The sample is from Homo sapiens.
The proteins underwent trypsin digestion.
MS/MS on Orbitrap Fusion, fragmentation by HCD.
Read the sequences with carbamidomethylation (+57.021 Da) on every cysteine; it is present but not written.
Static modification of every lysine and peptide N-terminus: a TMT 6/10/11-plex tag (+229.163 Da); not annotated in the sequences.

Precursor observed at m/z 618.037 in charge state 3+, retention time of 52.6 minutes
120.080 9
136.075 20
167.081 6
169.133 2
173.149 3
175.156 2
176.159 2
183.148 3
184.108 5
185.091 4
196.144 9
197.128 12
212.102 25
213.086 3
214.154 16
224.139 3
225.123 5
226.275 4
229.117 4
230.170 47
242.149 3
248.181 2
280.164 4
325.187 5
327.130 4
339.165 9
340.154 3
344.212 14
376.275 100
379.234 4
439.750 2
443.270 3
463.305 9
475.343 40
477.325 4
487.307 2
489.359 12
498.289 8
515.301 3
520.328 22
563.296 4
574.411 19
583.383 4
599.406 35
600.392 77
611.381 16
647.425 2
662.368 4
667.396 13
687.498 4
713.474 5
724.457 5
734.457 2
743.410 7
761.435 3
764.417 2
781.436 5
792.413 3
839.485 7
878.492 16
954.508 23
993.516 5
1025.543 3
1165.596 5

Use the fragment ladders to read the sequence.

Precursor m/z 618.037 at 3+ works out to 1851.089 Da neutral mass.

y ions in order from the C-terminus, measured from water plus a proton (19.018):
y1 376.275: +357.257 = K(+229.16)
y2 475.343: +99.068 = V
y3 574.411: +99.068 = V
y4 687.498: +113.087 = L/I
Final y -> MH+: 1164.60 = a gap, not read here

Starting from a proton (1.007), the b series reads from the N-terminus:
b1 344.212: +343.205 = N with the terminal +229.16
b3 498.289: +154.077 = a mass that would fit G + P
b4 611.381: +113.092 = L/I
b5 724.457: +113.076 = L/I
b6 839.485: +115.028 = D
b7 954.508: +115.023 = D
b9 1165.596: +211.088 = a mass that would fit N + P

Combined: N[gap 154.077]LLDD[gap 211.088]LVVK. These steps give only the mass of each gap. L = Leu or Ile.

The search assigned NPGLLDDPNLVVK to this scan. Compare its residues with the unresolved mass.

The gap of 154.077 is PG, calculated 154.074.
The gap of 211.088 is PN, calculated 211.096.
Whole peptide: calculated 1851.087 Da, measured 1851.089.

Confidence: 99%
Peak identities: 376.275 y(1) +K, 475.343 y(2) +V, 574.411 y(3) +V, 687.498 y(4) +L, 344.212 b(1) +N, 498.289 b(3) +PG, 611.381 b(4) +L, 724.457 b(5) +L, 839.485 b(6) +D, 954.508 b(7) +D, 1165.596 b(9) +PN, 325.187 internal PNL, 327.130 internal DPN, 230.170 cleaved tag